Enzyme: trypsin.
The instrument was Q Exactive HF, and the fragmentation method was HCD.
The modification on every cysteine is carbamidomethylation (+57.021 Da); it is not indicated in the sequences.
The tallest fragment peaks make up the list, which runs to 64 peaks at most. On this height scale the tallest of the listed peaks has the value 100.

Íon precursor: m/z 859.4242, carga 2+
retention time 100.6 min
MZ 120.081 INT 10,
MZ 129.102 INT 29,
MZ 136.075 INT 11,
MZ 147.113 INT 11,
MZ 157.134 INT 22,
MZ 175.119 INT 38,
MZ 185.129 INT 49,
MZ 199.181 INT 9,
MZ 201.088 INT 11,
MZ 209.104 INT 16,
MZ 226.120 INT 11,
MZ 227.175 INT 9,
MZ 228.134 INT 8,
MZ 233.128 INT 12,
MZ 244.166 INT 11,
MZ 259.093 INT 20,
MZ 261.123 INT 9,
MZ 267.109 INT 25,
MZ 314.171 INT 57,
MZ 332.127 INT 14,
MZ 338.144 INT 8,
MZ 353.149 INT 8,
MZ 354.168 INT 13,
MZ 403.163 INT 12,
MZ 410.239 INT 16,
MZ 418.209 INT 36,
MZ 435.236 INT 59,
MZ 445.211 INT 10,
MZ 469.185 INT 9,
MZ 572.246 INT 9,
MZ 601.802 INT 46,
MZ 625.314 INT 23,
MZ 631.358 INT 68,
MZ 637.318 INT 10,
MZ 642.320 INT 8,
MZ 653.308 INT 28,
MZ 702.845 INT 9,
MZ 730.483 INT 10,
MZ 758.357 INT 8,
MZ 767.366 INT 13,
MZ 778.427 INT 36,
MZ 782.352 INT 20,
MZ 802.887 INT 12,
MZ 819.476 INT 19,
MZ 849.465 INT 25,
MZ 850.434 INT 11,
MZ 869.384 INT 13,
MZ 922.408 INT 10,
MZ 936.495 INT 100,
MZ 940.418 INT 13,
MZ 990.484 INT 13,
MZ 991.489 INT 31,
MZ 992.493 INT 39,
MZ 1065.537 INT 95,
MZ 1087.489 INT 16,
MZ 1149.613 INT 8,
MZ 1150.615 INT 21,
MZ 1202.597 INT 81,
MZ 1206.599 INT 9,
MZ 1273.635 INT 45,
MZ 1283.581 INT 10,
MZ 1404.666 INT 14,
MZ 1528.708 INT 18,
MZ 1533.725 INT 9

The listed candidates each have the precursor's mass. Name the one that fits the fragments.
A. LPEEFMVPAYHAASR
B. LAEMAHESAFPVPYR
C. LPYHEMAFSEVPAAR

LAEMAHESAFPVPYR, choice B. b and y ions matched in the spectrum: 3 for A, 24 for B and 2 for C.

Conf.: 0.99
Marked peaks:
175.119	y1
435.236	y3
631.358	y5
778.427	y6
849.465	y7
936.495	y8
1065.537	y9
1202.597	y10
601.802	y10^2
1273.635	y11
637.318	y11^2
1404.666	y12
702.845	y12^2
1533.725	y13
767.366	y13^2
802.887	y14^2
185.129	b2
314.171	b3
445.211	b4
653.308	b6
782.352	b7
869.384	b8
940.418	b9
1087.489	b10
418.209	y3-NH3
758.357	y13-H2O^2
922.408	b9-H2O
157.134	a2
625.314	a6
201.088	int. AE
209.104	int. AH
233.128	int. PY-CO
261.123	int. PY
267.109	int. HE
332.127	int. AEM
338.144	int. AHE
403.163	int. AEMA
469.185	int. EMAH
120.081	immonium F
136.075	immonium Y